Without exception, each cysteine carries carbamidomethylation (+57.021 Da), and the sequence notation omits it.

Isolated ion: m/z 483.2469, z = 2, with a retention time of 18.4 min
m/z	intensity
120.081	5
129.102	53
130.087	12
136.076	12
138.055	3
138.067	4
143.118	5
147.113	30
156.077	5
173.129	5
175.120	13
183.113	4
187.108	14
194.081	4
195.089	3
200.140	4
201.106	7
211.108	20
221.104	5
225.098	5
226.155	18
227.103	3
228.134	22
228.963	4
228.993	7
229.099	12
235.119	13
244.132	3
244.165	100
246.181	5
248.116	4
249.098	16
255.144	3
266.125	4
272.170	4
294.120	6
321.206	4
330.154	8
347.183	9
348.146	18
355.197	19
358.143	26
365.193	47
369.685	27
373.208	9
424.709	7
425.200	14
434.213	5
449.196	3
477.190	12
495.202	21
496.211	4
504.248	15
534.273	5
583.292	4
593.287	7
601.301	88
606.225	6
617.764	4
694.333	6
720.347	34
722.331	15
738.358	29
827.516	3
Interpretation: VQHPMEPK (99%)
Modified residues: none
Chemical formula: C42H68N12O12S
Calculated monoisotopic mass: 964.4800 Da
Bonds covered: 6 of 7
Measured neutral mass: 964.479 Da
Residues whose order the peaks leave open: V1-Q2
Peaks accounted for: y1-H2O+ = 129.10, y1-NH3+ = 130.09, y1+ = 147.11, a2+ = 200.14, int PM-CO = 201.11, b2-NH3+ = 211.11, y2-H2O+ = 226.16, int EP = 227.10, b2+ = 228.13, int PM = 229.10, int HP = 235.12, y2+ = 244.17, int QH = 266.13, b3-H2O+ = 347.18, y3-H2O+ = 355.20, int PME = 358.14, b3+ = 365.19, y6++ = 369.69, y3+ = 373.21, y7-H2O++ = 424.71, y7-NH3++ = 425.20, int HPME = 495.20, y4+ = 504.25, y5-H2O+ = 583.29, b5+ = 593.29, y5+ = 601.30, a6+ = 694.33, y6-H2O+ = 720.35, b6+ = 722.33, y6+ = 738.36

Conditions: Peptides were generated by digestion with trypsin. MS instrument: Orbitrap Exploris 480 | fragmentation: HCD.